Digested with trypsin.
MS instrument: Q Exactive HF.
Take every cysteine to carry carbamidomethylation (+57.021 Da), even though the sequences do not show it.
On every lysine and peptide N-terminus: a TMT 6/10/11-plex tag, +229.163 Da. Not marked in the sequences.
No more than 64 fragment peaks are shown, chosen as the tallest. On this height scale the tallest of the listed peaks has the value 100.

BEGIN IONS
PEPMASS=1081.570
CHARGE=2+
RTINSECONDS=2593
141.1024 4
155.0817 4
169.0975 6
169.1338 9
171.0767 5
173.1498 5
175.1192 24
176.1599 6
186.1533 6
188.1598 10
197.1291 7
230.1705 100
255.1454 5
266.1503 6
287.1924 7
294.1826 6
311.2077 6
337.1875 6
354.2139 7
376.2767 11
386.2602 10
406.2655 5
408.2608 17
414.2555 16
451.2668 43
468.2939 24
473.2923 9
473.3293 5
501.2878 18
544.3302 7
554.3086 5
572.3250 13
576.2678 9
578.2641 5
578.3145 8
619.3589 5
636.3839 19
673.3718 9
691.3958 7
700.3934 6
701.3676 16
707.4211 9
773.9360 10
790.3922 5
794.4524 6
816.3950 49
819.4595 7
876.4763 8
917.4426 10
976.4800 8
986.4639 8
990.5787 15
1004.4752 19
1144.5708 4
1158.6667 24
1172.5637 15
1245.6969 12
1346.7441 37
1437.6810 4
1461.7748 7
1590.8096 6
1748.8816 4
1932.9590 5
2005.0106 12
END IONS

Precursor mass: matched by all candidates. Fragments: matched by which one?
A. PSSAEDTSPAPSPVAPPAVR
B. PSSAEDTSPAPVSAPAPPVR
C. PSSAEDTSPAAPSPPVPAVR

Answer: B (PSSAEDTSPAPVSAPAPPVR). Matching b and y ions: 16 for A, 20 for B and 16 for C.

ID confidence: 0.99
Marked peaks: 141.1024 -> int PA-CO | 169.0975 -> int PA | 169.1338 -> int PV-CO | 175.1192 -> y(1) | 197.1291 -> int PV | 230.1705 -> cleaved tag | 266.1503 -> int PAP | 294.1826 -> int PPV | 337.1875 -> int APAP | 354.2139 -> y(3)-NH3 | 386.2602 -> a(2) | 414.2555 -> b(2) | 451.2668 -> y(4)-NH3 | 468.2939 -> y(4) | 473.2923 -> a(3) | 501.2878 -> b(3) | 544.3302 -> a(4) | 554.3086 -> b(4)-H2O | 572.3250 -> b(4) | 619.3589 -> y(6)-NH3 | 636.3839 -> y(6) | 673.3718 -> a(5) | 701.3676 -> b(5) | 707.4211 -> y(7) | 794.4524 -> y(8) | 816.3950 -> b(6) | 917.4426 -> b(7) | 976.4800 -> a(8) | 986.4639 -> b(8)-H2O | 990.5787 -> y(10) | 1004.4752 -> b(8) | 1144.5708 -> a(10) | 1158.6667 -> y(12) | 1172.5637 -> b(10) | 1245.6969 -> y(13) | 1346.7441 -> y(14) | 1461.7748 -> y(15) | 1590.8096 -> y(16) | 1748.8816 -> y(18)